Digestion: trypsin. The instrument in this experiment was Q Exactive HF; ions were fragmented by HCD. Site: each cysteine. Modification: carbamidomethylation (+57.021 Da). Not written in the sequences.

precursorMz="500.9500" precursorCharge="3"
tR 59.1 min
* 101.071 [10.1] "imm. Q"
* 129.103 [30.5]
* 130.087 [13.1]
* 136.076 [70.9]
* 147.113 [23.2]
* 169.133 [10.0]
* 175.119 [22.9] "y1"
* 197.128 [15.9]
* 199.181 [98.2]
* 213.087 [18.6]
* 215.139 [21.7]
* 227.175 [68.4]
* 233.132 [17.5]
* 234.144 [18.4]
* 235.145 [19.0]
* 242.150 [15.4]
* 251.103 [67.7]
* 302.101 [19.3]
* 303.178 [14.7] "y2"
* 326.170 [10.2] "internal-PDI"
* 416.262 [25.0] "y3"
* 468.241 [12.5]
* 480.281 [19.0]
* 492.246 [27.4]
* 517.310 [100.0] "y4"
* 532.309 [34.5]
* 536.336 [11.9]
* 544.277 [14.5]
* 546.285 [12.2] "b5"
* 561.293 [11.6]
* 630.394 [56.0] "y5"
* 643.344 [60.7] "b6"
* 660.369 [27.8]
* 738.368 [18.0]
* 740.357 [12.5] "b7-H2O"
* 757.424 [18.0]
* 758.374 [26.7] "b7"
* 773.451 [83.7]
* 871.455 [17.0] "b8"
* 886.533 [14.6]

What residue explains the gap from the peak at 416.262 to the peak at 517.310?
Difference 101.048, in line with threonine (T) (residue mass 101.048).

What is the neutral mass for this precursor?
It comes to 1499.828 Da, via (m/z − 1.00728) × 3.

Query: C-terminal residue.
The residue is arginine (R).

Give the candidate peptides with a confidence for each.
TKNTTPDIITLQR
How sure: very high, 99%
Next best: none

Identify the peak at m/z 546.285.
That's b5 at m/z 546.285, in other words the first 5 residues (TKNTT), charge 1+.

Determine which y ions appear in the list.
y1, y2, y3, y4 and y5.